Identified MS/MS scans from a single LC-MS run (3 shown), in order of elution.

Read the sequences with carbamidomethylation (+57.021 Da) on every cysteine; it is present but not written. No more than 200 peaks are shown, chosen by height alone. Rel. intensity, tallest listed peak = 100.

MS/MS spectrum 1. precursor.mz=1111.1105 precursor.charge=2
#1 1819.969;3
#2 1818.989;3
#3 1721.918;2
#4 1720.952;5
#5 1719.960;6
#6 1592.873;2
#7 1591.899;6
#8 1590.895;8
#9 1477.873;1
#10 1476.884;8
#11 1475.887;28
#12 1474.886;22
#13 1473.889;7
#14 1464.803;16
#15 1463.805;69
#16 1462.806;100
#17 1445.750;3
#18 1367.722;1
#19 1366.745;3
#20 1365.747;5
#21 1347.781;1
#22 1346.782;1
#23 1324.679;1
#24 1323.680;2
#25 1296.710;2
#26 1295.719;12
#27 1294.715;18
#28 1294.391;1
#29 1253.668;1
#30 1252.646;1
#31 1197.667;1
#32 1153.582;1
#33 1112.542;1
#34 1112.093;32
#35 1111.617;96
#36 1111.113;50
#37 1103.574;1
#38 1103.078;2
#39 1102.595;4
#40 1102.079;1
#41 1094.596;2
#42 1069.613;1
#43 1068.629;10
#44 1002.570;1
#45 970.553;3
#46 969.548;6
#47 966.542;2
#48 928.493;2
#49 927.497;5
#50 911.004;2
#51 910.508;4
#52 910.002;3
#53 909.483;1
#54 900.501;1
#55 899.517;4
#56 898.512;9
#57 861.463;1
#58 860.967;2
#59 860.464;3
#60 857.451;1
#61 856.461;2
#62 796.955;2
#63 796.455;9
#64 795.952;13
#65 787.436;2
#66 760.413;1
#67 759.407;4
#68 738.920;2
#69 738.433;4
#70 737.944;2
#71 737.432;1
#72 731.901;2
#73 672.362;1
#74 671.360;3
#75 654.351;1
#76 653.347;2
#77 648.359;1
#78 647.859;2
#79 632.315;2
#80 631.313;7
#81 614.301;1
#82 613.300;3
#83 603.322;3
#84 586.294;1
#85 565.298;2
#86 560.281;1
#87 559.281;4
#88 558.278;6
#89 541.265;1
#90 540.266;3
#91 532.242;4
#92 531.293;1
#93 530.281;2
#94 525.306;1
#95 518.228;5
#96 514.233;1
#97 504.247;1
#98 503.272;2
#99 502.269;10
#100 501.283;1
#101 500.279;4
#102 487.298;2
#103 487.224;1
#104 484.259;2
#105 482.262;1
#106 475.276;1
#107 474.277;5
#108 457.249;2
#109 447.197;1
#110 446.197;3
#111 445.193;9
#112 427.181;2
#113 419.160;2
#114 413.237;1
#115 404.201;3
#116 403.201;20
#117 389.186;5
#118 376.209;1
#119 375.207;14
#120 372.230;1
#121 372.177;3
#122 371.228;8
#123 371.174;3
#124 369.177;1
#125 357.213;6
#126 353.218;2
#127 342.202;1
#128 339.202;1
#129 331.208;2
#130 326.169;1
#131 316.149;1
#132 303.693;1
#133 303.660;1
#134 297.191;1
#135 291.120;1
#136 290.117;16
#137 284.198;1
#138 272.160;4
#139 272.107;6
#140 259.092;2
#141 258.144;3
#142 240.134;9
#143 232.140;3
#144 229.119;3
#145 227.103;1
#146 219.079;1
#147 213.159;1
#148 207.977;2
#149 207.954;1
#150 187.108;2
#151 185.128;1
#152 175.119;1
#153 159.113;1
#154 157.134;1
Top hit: MSAIVEKPAPEVAPSNLGVVGR, 99%
Modifications: none | Matched intensity: 58%
What each peak is: 157.134 int. AI-CO; 175.119 y1; 185.128 int. AI; 213.159 int. IV; 219.079 b2; 227.103 int. PE; 229.119 int. VE; 232.140 y2; 240.134 int. EK-H2O; 258.144 int. EK; 272.107 b3-H2O; 272.160 int. SAI; 284.198 int. AIV; 290.117 b3; 291.120 b3 iso1; 297.191 int. KPA; 326.169 int. PEV; 331.208 y3; 339.202 int. VEK-H2O; 342.202 int. IVE; 357.213 int. VEK; 371.228 int. SAIV; 372.230 int. SAIV iso1; 375.207 a4; 376.209 a4 iso1; 403.201 b4; 404.201 b4 iso1; 413.237 int. AIVE; 474.277 a5; 475.276 a5 iso1; 484.259 b5-H2O; 487.298 y5; 502.269 b5; 503.272 b5 iso1; 565.298 int. PAPEVA; 613.300 b6-H2O; 614.301 b6-H2O iso1; 631.313 b6; 632.315 b6 iso1; 647.859 y13^2+; 648.359 y13^2+ iso1; 653.347 b13-H2O^2+; 731.901 y15^2+; 759.407 b7; 760.413 b7 iso1; 787.436 y16-NH3^2+; 795.952 y16^2+; 796.455 y16^2+ iso1; 796.955 y16^2+ iso2; 856.461 b8; 860.464 y17^2+; 860.967 y17^2+ iso1; 861.463 y17^2+ iso2; 898.512 y9; 899.517 y9 iso1; 909.483 b9-H2O; 910.002 y18^2+; 910.508 y18^2+ iso1; 911.004 y18^2+ iso2; 927.497 b9; 928.493 b9 iso1; 966.542 y19^2+; 969.548 y10; 970.553 y10 iso1; 1068.629 y11; 1102.595 precursor-NH3^2+; 1153.582 b11; 1197.667 y12; 1252.646 b12; 1294.715 y13; 1295.719 y13 iso1; 1323.680 b13; 1324.679 b13 iso1; 1365.747 y14; 1366.745 y14 iso1; 1462.806 y15; 1463.805 y15 iso1; 1464.803 y15 iso2; 1590.895 y16; 1591.899 y16 iso1; 1719.960 y17; 1720.952 y17 iso1; 1818.989 y18

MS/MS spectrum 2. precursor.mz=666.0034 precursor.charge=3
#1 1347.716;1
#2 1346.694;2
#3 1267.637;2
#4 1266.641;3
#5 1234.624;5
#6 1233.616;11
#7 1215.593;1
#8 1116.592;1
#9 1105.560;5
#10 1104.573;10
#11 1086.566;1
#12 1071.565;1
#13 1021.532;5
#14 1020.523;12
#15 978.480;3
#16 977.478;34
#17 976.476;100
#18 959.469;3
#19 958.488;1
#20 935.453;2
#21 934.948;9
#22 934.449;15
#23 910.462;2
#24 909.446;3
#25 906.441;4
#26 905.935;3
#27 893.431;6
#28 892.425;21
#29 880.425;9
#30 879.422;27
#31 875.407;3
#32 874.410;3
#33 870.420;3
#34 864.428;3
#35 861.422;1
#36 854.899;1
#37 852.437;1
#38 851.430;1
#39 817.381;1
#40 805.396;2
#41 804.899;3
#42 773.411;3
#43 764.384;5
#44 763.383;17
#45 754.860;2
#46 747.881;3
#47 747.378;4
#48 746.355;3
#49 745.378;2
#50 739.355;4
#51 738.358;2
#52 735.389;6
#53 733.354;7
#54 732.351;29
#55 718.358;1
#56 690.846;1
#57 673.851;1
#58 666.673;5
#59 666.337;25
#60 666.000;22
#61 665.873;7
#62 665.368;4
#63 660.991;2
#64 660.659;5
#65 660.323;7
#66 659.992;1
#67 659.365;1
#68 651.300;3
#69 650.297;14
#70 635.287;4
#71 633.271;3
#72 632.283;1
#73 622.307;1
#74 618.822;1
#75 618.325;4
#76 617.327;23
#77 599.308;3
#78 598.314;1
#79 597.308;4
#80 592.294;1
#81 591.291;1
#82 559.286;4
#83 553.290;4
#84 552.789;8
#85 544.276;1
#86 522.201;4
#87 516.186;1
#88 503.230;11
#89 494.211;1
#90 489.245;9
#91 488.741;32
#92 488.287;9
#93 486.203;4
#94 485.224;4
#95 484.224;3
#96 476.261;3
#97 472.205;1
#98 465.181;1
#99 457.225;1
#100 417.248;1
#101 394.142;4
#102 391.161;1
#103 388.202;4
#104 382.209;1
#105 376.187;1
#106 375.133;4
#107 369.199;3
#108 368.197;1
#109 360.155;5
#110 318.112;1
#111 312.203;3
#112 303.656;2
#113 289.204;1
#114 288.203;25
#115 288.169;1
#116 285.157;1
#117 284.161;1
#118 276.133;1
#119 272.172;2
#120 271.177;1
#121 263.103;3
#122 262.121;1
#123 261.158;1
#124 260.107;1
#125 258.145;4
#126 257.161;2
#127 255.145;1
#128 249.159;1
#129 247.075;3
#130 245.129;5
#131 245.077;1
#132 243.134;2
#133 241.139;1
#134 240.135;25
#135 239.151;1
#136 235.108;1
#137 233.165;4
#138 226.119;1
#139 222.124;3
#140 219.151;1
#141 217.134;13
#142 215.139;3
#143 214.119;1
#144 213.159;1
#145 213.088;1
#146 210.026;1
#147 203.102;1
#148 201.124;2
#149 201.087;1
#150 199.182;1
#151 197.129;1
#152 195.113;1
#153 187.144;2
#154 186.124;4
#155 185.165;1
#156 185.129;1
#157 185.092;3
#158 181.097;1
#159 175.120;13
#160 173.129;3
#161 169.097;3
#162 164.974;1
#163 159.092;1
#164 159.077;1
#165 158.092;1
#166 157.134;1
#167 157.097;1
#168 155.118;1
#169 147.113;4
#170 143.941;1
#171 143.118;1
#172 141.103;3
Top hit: KGAMDFIEKPFDEAELR, 99%
Modifications: none | Matched intensity: 83%
What each peak is: 158.092 y1-NH3; 169.097 b2-NH3; 175.120 y1; 186.124 b2; 201.087 int. EA; 215.139 int. IE-CO; 217.134 int. PF-CO; 233.165 int. FI-CO; 235.108 int. DF-CO; 239.151 b3-H2O; 240.135 b3-NH3; 241.139 b3-NH3 iso1; 243.134 int. IE; 245.077 int. DE; 245.129 int. PF; 247.075 int. MD; 257.161 b3; 258.145 int. EK; 260.107 int. GAM; 261.158 int. FI; 263.103 int. DF; 271.177 y2-NH3; 288.203 y2; 289.204 y2 iso1; 318.112 int. AMD; 360.155 int. PFD; 375.133 int. GAMD; 376.187 int. DFI; 388.202 b4; 394.142 int. MDF; 417.248 y3; 465.181 int. AMDF; 485.224 b5-H2O; 486.203 b5-NH3; 488.287 y4; 488.741 y8^2+; 489.245 y8^2+ iso1; 503.230 b5; 544.276 y9-NH3^2+; 552.789 y9^2+; 553.290 y9^2+ iso1; 559.286 b10^2+; 617.327 y5; 618.325 y5 iso1; 622.307 a6; 632.283 b6-H2O; 633.271 b6-NH3; 650.297 b6; 651.300 b6 iso1; 659.992 precursor-H2O^3+; 660.323 precursor-NH3^3+; 660.659 precursor-NH3^3+ iso1; 660.991 precursor-NH3^3+ iso2; 666.000 precursor^3+; 666.337 precursor^3+ iso1; 666.673 precursor^3+ iso2; 673.851 y11^2+; 732.351 y6; 733.354 y6 iso1; 735.389 a7; 745.378 b7-H2O; 746.355 b7-NH3; 754.860 b13^2+; 763.383 b7; 764.384 b7 iso1; 804.899 y13^2+; 805.396 y13^2+ iso1; 854.899 b15^2+; 864.428 a8; 870.420 y14^2+; 874.410 b8-H2O; 875.407 b8-H2O iso1; 879.422 y7; 880.425 y7 iso1; 892.425 b8; 893.431 b8 iso1; 905.935 y15^2+; 906.441 y15^2+ iso1; 934.449 y16^2+; 934.948 y16^2+ iso1; 935.453 y16^2+ iso2; 976.476 y8; 977.478 y8 iso1; 978.480 y8 iso2; 1020.523 b9; 1021.532 b9 iso1; 1086.566 y9-H2O; 1104.573 y9; 1215.593 y10-H2O; 1233.616 y10; 1234.624 y10 iso1; 1346.694 y11

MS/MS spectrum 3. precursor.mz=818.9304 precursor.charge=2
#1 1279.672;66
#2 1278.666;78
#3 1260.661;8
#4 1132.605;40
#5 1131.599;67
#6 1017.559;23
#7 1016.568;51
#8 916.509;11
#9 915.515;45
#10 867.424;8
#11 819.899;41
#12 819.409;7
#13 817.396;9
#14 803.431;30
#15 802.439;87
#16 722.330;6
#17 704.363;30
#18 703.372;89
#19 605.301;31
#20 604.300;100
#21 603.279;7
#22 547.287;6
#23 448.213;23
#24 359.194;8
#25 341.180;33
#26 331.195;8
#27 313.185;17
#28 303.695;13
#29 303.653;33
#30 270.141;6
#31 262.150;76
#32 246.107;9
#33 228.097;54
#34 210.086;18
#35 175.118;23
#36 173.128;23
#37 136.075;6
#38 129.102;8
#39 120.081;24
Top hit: ASSIFDTLVVGVADSR, 99%
Modifications: none | Matched intensity: 77%
What each peak is: 120.081 immonium F; 175.118 y1; 228.097 b3-H2O; 246.107 b3; 262.150 y2; 331.195 a4; 341.180 b4-H2O; 359.194 b4; 448.213 y4; 547.287 y5; 603.279 b6-H2O; 604.300 y6; 605.301 y6 iso1; 703.372 y7; 722.330 b7; 802.439 y8; 915.515 y9; 1016.568 y10; 1131.599 y11; 1132.605 y11 iso1; 1260.661 b13; 1278.666 y12; 1279.672 y12 iso1

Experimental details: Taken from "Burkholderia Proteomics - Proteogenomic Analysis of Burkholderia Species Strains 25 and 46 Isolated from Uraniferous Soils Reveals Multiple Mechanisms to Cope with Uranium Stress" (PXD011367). The sample was prepared from Burkholderia sp. H5.7(2011). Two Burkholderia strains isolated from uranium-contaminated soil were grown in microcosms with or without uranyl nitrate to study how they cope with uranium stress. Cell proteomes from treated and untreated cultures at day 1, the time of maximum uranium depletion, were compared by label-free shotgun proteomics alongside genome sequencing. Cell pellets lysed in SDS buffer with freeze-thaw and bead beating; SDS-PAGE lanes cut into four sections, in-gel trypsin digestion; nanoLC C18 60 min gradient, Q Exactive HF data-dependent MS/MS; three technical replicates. Conditions of this sample: strain: SRS-46; genome: SAMN08567954; material: cells; treatment: untreated (no uranium); dose: 0 µM uranium; time: 1 day; medium: 4 M medium with 0.04% yeast extract. The sample was digested using trypsin.